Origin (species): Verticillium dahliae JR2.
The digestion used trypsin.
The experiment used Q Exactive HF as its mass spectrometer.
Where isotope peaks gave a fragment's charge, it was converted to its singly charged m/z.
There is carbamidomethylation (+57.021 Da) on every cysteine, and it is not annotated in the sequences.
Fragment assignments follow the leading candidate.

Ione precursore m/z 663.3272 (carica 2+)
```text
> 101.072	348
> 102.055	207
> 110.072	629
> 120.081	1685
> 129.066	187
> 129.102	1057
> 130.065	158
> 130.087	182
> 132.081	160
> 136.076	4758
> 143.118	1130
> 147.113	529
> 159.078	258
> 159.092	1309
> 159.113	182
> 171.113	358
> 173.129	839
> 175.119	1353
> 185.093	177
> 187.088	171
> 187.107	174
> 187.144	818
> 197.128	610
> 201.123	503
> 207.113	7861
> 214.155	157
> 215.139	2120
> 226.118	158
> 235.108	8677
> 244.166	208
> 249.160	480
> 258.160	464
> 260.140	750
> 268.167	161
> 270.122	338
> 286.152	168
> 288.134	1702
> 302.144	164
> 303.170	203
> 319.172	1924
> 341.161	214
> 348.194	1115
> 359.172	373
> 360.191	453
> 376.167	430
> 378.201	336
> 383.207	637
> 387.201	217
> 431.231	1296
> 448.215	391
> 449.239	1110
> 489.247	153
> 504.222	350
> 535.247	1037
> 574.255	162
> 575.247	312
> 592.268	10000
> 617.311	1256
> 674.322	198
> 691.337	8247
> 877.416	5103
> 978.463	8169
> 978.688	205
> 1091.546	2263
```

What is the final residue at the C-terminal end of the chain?
Arginine (R).

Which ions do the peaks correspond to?
102.055	E immonium
136.076	Y immonium
159.092	W immonium
175.119	y1
187.144	int(IT-CO)
197.128	int(IT-H2O)
207.113	a2
215.139	int(IT)
235.108	b2
258.160	int(WV-CO)
260.140	int(TW-CO)
270.122	int(TW-H2O)
286.152	int(WV)
288.134	int(TW)
302.144	y3-NH3
319.172	y3
348.194	b3
360.191	int(YIT-H2O)
378.201	int(YIT)
387.201	int(TWV)
431.231	b4-H2O
448.215	y4
449.239	b4
535.247	y5
574.255	y6-H2O
575.247	y6-NH3
592.268	y6
617.311	b5-H2O
691.337	y7
877.416	y8
978.463	y9
1091.546	y10

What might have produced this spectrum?
AYITWVGSEGSR (0.99)

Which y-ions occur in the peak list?
y1, y3, y4, y5, y6, y7, y8, y9 and y10.